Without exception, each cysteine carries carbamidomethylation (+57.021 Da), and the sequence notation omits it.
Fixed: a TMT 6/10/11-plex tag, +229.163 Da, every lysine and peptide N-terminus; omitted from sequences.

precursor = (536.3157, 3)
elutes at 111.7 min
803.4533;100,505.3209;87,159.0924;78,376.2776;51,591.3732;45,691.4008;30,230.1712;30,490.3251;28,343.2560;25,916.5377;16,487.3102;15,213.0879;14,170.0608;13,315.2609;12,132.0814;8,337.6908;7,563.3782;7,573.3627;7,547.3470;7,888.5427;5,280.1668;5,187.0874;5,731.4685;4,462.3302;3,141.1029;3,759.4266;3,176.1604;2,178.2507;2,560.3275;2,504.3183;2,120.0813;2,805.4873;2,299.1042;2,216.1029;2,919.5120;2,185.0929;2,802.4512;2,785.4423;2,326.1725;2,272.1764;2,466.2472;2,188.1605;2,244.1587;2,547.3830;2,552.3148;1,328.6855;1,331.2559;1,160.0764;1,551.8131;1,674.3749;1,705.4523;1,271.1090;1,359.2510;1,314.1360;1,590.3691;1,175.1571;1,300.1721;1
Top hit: IFTPDLWEK
Confidence: almost certain, 99%
Could also be: none
Mods: only the fixed ones | Elemental formula: C72[13C]8H121N13[15N]2O19 | Calculated mass: 1605.9172 Da | Mass error: +5.0 ppm | Backbone bonds with an ion: 8 of 8 | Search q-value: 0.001 | Protein match: Phosphoribosylformylglycinamidine cyclo-ligase (purM, B8FP03) | Position in protein: 197-205 | Precursor neutral mass: 1605.925 Da
Ions assigned:
  120.0813 imm. F
  159.0924 imm. W
  185.0929 int(PD-CO)
  213.0879 int(PD)
  230.1712 tag ion
  244.1587 y_2-H2O++
  272.1764 int(LW-CO)
  300.1721 int(LW)
  314.1360 int(TPD)
  315.2609 a_1+
  326.1725 int(PDL)
  337.6908 y_3-NH3++
  343.2560 b_1+
  359.2510 y_1-NH3+
  376.2776 y_1+
  462.3302 a_2+
  487.3102 y_2-H2O+
  490.3251 b_2+
  505.3209 y_2+
  563.3782 a_3+
  573.3627 b_3-H2O+
  591.3732 b_3+
  674.3749 y_3-NH3+
  691.4008 y_3+
  785.4423 b_5-H2O+
  803.4533 b_5+
  888.5427 a_6+
  916.5377 b_6+
  919.5120 y_5+

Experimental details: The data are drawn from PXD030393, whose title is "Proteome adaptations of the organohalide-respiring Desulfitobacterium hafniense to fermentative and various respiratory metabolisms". Sample origin: Desulfitobacterium hafniense DCB-2. Recorded for this sample: strain: DCB-2; material: cells; extract: OFF-Gel peptide fraction; fraction: 02. The proteins underwent trypsin digestion. Mass spectrometer Orbitrap Fusion Lumos, fragmentation HCD.